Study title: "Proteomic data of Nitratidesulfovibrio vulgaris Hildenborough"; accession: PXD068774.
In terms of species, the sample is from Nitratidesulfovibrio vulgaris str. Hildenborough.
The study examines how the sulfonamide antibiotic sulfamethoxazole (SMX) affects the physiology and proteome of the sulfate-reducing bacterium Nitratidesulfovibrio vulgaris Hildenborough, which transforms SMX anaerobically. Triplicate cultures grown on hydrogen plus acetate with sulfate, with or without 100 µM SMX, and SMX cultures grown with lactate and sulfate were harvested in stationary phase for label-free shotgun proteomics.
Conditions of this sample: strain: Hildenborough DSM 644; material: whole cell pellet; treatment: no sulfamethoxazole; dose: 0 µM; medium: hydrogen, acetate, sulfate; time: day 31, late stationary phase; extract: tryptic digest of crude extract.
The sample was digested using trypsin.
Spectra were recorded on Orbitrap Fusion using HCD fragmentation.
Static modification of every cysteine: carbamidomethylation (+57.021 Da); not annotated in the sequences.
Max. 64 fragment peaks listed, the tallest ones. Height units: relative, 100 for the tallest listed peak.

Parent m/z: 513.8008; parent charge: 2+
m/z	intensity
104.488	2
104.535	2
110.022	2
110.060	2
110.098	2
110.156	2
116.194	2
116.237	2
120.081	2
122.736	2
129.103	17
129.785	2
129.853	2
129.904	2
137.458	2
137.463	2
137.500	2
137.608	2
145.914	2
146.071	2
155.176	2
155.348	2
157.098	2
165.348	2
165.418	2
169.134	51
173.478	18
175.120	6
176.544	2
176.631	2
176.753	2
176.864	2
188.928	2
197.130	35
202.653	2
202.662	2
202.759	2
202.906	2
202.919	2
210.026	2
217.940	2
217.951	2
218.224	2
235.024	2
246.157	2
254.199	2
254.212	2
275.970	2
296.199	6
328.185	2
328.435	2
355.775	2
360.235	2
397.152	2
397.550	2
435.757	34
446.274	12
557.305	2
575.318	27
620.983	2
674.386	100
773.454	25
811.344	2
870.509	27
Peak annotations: 129.103 [a2]; 157.098 [b2]; 169.134 [internal-VP-CO]; 175.120 [y1]; 197.130 [internal-VP]; 246.157 [y2]; 296.199 [internal-VPV]; 328.185 [internal-VVE]; 435.757 [y8 2+]; 446.274 [y4]; 557.305 [y5-H2O]; 575.318 [y5]; 674.386 [y6]; 773.454 [y7]; 870.509 [y8]
Peptide candidates:
#1 GVPVVETVAR (confidence 99%)
PTMs: none
Formula: C45H79N13O14
Theoretical neutral mass: 1025.5869 Da
Precursor mass error: +0.1 ppm
Bond coverage: 7 of 9
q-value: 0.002
Protein: Ferrous iron transport protein B (feoB, Q728N2)
Taxon: Nitratidesulfovibrio vulgaris